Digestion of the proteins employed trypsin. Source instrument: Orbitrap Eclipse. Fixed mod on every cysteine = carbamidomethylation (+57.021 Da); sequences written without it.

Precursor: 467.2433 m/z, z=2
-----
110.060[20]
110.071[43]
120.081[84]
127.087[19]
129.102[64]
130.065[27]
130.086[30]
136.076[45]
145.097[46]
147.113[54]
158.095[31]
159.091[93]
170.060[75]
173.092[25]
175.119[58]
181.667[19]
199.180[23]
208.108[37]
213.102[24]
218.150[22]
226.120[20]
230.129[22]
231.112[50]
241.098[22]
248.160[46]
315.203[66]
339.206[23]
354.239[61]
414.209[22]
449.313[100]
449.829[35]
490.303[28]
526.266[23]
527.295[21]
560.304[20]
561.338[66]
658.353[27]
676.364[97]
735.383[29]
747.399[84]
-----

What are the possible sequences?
{"WADATLTR": "secure"}

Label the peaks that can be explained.
158.10 is y(1)-NH3+, 159.09 is immonium W, 175.12 is y(1)+, 230.13 is a(2)+, 490.30 is y(4)+, 561.34 is y(5)+, 658.35 is y(6)-H2O+, 676.36 is y(6)+, 747.40 is y(7)+